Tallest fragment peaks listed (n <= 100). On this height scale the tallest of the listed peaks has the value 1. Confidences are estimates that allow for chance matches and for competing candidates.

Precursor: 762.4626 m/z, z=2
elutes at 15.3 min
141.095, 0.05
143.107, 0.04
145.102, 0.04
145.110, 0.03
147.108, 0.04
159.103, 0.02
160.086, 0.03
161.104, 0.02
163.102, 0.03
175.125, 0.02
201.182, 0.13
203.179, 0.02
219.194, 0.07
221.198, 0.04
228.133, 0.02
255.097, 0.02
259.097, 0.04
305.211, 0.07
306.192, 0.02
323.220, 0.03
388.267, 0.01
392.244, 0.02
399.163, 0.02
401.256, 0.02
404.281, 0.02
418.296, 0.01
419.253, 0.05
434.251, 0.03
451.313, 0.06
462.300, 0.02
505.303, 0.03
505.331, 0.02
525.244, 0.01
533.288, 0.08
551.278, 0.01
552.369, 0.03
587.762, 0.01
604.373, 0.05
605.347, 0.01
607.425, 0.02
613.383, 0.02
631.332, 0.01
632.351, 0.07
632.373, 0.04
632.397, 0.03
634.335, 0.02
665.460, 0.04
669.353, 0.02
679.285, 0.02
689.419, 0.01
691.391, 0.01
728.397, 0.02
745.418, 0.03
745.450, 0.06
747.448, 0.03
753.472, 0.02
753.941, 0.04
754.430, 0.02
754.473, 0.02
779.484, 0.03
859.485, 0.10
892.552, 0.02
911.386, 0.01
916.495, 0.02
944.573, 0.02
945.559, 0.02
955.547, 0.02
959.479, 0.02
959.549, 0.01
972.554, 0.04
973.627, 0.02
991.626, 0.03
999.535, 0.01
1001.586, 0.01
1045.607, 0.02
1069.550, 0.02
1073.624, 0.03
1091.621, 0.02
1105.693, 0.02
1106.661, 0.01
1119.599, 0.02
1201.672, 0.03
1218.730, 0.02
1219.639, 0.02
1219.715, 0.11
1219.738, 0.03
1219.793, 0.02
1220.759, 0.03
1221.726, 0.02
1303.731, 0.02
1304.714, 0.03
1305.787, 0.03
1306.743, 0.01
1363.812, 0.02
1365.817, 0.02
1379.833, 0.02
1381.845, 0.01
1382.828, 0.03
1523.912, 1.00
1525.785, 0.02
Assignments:
mz,ion
305.211,tag ion
419.253,b1
451.313,y1
505.303,a2
533.288,b2
552.369,y2
604.373,a3
632.373,b3
665.460,y3
745.450,b4
753.472,p-H2O++
779.484,y4
859.485,b5
955.547,b6-NH3
973.627,y6-H2O
991.626,y6
1073.624,b7
1105.693,y7
Best match: (+304.21)-NNVLNLTK(+304.21) [0.99]
Molecular formula: C53[13C]14H118N18[15N]2O19; Share of listed intensity explained: 20%; Backbone bonds with an ion: 7 of 7; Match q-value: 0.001; Precursor neutral mass: 1522.911 Da

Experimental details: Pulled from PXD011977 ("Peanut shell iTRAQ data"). The sample analysed here came from Arachis hypogaea. The sample: run type: fraction series; material: shell; extract: high-pH reversed-phase peptide fraction; itraq channels: mixed treatment conditions. Protein cleavage by trypsin. Data acquired on TripleTOF 5600.